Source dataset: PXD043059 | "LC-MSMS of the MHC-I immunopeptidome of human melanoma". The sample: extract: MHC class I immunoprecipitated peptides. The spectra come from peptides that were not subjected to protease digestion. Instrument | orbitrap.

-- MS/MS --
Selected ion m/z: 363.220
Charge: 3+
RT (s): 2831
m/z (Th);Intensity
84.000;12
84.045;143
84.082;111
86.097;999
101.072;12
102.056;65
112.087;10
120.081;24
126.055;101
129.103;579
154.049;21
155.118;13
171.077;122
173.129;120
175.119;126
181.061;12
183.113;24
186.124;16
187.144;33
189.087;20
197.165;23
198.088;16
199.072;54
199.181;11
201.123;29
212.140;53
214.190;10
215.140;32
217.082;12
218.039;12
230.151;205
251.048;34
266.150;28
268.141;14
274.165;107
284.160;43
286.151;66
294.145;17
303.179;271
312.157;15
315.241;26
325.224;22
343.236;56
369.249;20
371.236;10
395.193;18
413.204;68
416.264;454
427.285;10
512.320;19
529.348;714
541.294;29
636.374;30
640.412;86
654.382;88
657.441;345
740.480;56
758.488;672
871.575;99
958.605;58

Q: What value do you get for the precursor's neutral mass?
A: It is 1086.638 Da, since (m/z − 1.00728) × 3 gives that value.

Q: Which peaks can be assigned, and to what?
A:
* 84.045 = imm. E-H2O
* 84.082 = imm. K-NH3
* 86.097 = imm. L/I
* 101.072 = imm. Q
* 102.056 = a1
* 112.087 = imm. R-NH3
* 173.129 = int. SI-CO
* 175.119 = y1
* 183.113 = int. SI-H2O
* 187.144 = int. IT-CO
* 189.087 = a2
* 199.072 = b2-H2O
* 201.123 = int. SI
* 212.140 = int. TK-H2O
* 215.140 = int. IT
* 217.082 = b2
* 230.151 = int. TK
* 286.151 = y2-NH3
* 303.179 = y2
* 312.157 = b3-H2O
* 325.224 = int. ITK-H2O
* 343.236 = int. ITK
* 371.236 = y6-NH3^2+
* 413.204 = b4-H2O
* 416.264 = y3
* 427.285 = y7-H2O^2+
* 512.320 = y4-NH3
* 529.348 = y4
* 541.294 = b5-H2O
* 640.412 = y5-NH3
* 654.382 = b6-H2O
* 657.441 = y5
* 740.480 = y6-H2O
* 758.488 = y6
* 871.575 = y7
* 958.605 = y8

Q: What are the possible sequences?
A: ESITKIIQR, probability 99%

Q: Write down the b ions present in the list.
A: b2.